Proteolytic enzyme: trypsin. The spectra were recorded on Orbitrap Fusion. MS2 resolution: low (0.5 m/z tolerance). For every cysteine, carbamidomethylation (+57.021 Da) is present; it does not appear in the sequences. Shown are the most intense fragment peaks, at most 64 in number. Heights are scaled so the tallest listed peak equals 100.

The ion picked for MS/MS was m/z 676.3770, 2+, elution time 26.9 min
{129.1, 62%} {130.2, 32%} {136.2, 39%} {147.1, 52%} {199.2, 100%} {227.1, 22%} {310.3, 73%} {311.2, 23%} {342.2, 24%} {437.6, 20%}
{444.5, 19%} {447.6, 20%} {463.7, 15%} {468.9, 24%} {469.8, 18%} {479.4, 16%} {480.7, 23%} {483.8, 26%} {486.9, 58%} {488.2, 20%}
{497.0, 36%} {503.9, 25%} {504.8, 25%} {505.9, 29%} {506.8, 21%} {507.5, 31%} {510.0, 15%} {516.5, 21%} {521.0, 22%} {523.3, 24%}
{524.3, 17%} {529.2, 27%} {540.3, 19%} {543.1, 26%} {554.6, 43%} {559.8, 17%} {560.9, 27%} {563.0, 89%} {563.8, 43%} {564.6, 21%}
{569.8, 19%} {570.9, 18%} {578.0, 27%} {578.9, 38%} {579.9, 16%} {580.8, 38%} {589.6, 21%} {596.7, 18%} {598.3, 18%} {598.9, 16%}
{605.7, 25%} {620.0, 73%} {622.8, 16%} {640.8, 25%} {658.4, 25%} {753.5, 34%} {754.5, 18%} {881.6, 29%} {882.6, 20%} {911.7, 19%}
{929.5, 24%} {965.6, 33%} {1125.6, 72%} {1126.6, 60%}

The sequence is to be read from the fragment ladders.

Neutral precursor mass: 1350.739 Da, from m/z 676.3770 at charge 2+.

Reading from the C-terminal end, the y series starts at water plus a proton (19.018):
y1 147.1: +128.1 = K/Q
y2 310.3: +163.2 = Y
y? 753.5: +443.2 = a gap (residues unknown)
y? 881.6: +128.1 = K/Q
y? 1125.6: +244.0 = perhaps D + E, or F + P, or L/I + M, or M(+15.99) + P (order unknown)
MH+ exceeds the last y ion by 226.1, corresponding to perhaps E + P, or L/I + L/I (order unknown)

b-ion ladder, read starting at the N-terminus, from a single proton (1.007):
b2 227.1: +226.1 = perhaps E + P, or L/I + L/I (order unknown)
b3 342.2: +115.1 = D
b? 929.5: +587.3 = a gap (residues unknown)
What remains between the final b ion and the whole peptide (MH+, less water)? 404.2 = a gap (residues unknown)

The complement of y 881.6 lies 129.0 from b 342.2: E
The complement of y 753.5 lies 330.2 from b 929.5: a gap (residues unknown)
The complement of y 310.3 lies 113.0 from b 929.5: L/I

Together the steps give <226.1>DE(K/Q)<330.2>LY(K/Q), with each open stretch written as its mass. L = Leu or Ile.

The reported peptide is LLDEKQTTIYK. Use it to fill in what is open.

The gap of 226.1 is LL, calculated 226.168.
The gap of 330.2 is QTT, calculated 330.154.
Peptide mass: 1350.739 Da (calculated).

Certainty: almost certain
Annotated peaks:
y1: 147.1
y2: 310.3
y6: 753.5
y7: 881.6
y8++: 505.9
y9: 1125.6
y9++: 563.8
y10++: 620.0
b2: 227.1
b3: 342.2
b8: 929.5
y1-H2O: 129.1
a2: 199.2
immonium Y: 136.2
y6 isotope: 754.5
y7 isotope: 882.6
y9 isotope: 1126.6